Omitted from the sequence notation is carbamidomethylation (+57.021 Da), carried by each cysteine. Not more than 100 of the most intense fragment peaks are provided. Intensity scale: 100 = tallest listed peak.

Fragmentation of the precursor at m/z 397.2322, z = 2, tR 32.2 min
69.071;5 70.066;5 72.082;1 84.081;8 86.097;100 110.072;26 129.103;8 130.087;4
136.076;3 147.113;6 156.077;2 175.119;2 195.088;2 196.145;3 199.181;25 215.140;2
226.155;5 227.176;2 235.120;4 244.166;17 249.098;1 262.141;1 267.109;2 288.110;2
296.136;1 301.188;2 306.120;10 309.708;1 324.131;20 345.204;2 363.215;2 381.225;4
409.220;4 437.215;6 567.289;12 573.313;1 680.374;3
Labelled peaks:
m/z 147.113: y1 +K
m/z 244.166: y2 +P
m/z 381.225: y3 +H
m/z 567.289: y5 +GE
m/z 680.374: y6 +I
m/z 227.176: b2 +II
m/z 129.103: y1-H2O
m/z 130.087: y1-NH3
m/z 226.155: y2-H2O
m/z 363.215: y3-H2O
m/z 199.181: a2
m/z 235.120: internal-HP
m/z 249.098: internal-EH-H2O
m/z 267.109: internal-EH
m/z 306.120: internal-GEH-H2O
m/z 324.131: internal-GEH
m/z 437.215: internal-IGEH
m/z 70.066: immonium P
m/z 84.081: immonium K-NH3
m/z 86.097: immonium L/I
m/z 110.072: immonium H
Best candidate: IIGEHPK (prob. 0.99)
Formula: C36H60N10O10
Monoisotopic mass: 792.4494 Da
Mass error: +0.6 ppm
Matched intensity: 89%
Backbone bonds with an ion: 5 of 6
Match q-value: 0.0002
Protein: UDP-N-acetylenolpyruvoylglucosamine reductase (murB, P61431)
Location: 299-305
Species: Staphylococcus aureus
Measured neutral mass: 792.450 Da
Residues whose order the peaks leave open: G3-E4

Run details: Sample source (organism): Staphylococcus aureus. Recorded for this sample: strain: SA191REV (sequence type 239); material: cells; medium: LB. Digestion was done with trypsin. MS used: Q Exactive HF.